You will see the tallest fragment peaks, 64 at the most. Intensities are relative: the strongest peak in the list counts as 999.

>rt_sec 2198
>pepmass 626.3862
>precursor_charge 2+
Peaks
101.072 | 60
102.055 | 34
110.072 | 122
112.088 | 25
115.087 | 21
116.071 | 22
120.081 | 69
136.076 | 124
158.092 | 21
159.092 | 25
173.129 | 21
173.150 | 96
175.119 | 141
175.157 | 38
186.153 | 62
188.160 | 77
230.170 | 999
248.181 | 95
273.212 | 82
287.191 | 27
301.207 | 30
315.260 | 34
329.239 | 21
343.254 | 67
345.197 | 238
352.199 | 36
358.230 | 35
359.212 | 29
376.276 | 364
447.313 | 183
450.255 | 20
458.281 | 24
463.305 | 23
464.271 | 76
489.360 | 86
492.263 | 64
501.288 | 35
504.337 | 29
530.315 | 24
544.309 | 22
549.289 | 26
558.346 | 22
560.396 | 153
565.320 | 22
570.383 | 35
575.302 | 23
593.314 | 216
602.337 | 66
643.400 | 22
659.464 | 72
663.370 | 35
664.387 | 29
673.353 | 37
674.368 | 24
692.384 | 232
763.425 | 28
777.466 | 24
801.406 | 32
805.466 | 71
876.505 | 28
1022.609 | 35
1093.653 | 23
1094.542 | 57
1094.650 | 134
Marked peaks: 230.170 [cleaved tag] | 376.276 [y1] | 345.197 [b1] | 692.384 [b4] | 593.314 [b3] | 447.313 [y2] | 560.396 [y3] | 464.271 [a2] | 659.464 [y4] | 805.466 [b5] | 120.081 [imm F] | 492.263 [b2] | 664.387 [a4] | 876.505 [b6] | 777.466 [a5] | 674.368 [b4-H2O] | 575.302 [b3-H2O] | 565.320 [a3]
Best match: [+229.1629]-DFTVIAK[+229.1629]
Probability correct: 0.99
Mods: a TMT 6/10/11-plex tag on the N-terminus and a TMT 6/10/11-plex tag on K7
Chemical formula: C53[13C]8H100N10[15N]2O15
Calculated mass: 1250.7640 Da
Explained intensity: 57%
Bonds covered: 6 of 6
Order not shown by the fragments: none

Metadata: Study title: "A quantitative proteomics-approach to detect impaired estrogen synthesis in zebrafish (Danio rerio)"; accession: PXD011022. The sample under study is from Danio rerio. Sample conditions: material: testis; time: 21 days exposure. Proteolytic enzyme: trypsin. Data were collected on Q Exactive.